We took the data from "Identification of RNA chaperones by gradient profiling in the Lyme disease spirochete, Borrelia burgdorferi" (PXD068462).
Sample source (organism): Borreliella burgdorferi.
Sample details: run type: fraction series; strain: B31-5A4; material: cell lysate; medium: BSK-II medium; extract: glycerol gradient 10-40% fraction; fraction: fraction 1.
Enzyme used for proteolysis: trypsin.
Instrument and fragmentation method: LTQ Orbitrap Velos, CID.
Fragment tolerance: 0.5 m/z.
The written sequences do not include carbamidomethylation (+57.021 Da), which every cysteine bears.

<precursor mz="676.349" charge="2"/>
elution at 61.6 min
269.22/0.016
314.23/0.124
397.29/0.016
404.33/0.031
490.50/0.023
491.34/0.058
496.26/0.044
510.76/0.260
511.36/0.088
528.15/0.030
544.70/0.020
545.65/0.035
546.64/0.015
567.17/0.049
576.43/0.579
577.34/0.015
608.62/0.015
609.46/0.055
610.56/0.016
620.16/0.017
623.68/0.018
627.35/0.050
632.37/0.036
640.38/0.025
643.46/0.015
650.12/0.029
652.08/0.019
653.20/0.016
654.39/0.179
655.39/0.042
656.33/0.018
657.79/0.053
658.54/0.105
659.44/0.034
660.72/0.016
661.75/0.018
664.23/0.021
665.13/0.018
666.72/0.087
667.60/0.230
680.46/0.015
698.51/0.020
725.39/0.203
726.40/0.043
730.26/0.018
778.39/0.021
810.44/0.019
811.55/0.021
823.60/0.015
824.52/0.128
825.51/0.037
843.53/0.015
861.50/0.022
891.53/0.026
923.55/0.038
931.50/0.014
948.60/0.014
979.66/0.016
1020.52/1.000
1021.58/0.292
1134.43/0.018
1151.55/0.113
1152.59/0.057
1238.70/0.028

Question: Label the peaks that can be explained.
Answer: 404.33 (y4) | 491.34 (y5 +S) | 654.39 (y6 +Y) | 725.39 (y7 +A) | 824.52 (y8 +V) | 923.55 (y9 +V) | 1020.52 (y10 +P) | 510.76 (y10++) | 1151.55 (y11 +M) | 576.43 (y11++) | 1238.70 (y12 +S) | 627.35 (b6) | 698.51 (b7 +A) | 861.50 (b8 +Y) | 314.23 (b3-H2O) | 609.46 (b6-H2O) | 667.60 (precursor-H2O++) | 610.56 (b6-H2O isotope) | 655.39 (y6 isotope) | 726.40 (y7 isotope) | 825.51 (y8 isotope) | 1021.58 (y10 isotope) | 1152.59 (y11 isotope)

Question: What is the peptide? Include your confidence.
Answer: ISMPVVAYSGEAK
Match confidence: 99%

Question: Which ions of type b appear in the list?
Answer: b6, b7 and b8.

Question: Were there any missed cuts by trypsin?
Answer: No, none.

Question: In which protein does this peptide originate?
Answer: PTS system, cellobiose-specific IIA component (H7C637), residues 15 to 27.

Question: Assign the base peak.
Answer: m/z 1020.52, ion y10, the last 10 residues (PVVAYSGEAK), charge 1+.